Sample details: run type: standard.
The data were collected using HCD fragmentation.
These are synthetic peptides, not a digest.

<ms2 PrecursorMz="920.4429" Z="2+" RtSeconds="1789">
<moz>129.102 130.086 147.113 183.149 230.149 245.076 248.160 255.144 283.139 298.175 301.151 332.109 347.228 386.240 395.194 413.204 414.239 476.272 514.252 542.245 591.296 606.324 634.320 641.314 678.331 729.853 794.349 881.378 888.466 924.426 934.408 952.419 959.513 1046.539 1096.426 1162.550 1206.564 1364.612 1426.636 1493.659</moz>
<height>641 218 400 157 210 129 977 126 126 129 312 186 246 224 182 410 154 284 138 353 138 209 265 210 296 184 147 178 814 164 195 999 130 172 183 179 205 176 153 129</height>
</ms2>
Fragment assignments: 147.11 = y1, 248.16 = y2, 347.23 = y3, 476.27 = y4, 591.30 = y5, 678.33 = y6, 888.47 = y8, 959.51 = y9, 1046.54 = y10, 1206.56 = y11, 1426.64 = y13, 301.15 = b3, 414.24 = b4, 634.32 = b6, 794.35 = b7, 881.38 = b8, 952.42 = b9, 1162.55 = b11, 1364.61 = b13, 1493.66 = b14, 129.10 = y1-H2O, 130.09 = y1-NH3, 230.15 = y2-H2O, 283.14 = b3-H2O, 934.41 = b9-H2O, 386.24 = a4, 606.32 = a6, 924.43 = a9, 245.08 = internal DE, 298.18 = internal PLS, 332.11 = internal SDE, 413.20 = internal PLSD, 542.25 = internal PLSDE, 641.31 = internal PLSDEV
Proposed sequence: KGDLGYC(cam)SAPLSDEVTK (prob. 0.99)
Modifications: carbamidomethylation on C7 | Formula: C78H126N20O29S | Backbone bonds with an ion: 12 of 16 | Measured neutral mass: 1838.871 Da | Residues whose order the peaks leave open: K1-D3, G5-Y6, P10-L11